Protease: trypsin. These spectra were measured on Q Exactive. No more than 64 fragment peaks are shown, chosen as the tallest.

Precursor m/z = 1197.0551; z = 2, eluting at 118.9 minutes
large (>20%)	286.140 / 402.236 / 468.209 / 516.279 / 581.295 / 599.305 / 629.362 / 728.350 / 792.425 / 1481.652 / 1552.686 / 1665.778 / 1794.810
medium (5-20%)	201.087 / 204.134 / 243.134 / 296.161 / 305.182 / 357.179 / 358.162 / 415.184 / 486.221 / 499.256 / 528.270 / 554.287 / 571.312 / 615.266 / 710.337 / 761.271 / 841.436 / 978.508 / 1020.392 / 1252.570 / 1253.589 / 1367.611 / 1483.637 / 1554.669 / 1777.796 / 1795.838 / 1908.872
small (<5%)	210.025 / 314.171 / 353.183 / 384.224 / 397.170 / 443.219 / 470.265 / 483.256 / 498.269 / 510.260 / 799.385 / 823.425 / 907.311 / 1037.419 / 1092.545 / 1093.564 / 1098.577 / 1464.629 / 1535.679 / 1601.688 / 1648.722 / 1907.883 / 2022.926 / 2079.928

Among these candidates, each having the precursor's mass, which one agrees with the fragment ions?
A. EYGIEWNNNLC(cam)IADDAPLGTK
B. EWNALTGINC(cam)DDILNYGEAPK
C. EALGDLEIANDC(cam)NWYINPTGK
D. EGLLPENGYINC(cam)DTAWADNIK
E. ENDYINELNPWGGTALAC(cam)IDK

Answer: C

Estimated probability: 99%
Fragment ions:
m/z 402.236: y4
m/z 516.279: y5
m/z 1552.686: y13
m/z 1481.652: y12
m/z 468.209: b5-H2O
m/z 792.425: y7
m/z 286.140: int. LGD
m/z 728.350: b7
m/z 1665.778: y14
m/z 629.362: y6
m/z 581.295: b6-H2O
m/z 1794.810: y15
m/z 599.305: b6
m/z 204.134: y2
m/z 710.337: b7-H2O
m/z 486.221: b5
m/z 1252.570: y10
m/z 1367.611: y11
m/z 201.087: b2
m/z 243.134: int. LE
m/z 499.256: y5-NH3
m/z 305.182: y3
m/z 978.508: y8
m/z 296.161: b3-H2O
m/z 357.179: int. ALGD
m/z 841.436: b8
m/z 415.184: int. GDLE
m/z 358.162: int. DLE
m/z 571.312: a6
m/z 1777.796: y15-NH3
m/z 1908.872: y16 13C
m/z 1092.545: y9
m/z 823.425: b8-H2O
m/z 314.171: b3
m/z 498.269: y5-H2O
m/z 384.224: y4-H2O
m/z 1907.883: y16
m/z 2079.928: y18
m/z 1464.629: y12-NH3
m/z 2022.926: y17
m/z 1601.688: b14
m/z 353.183: b4-H2O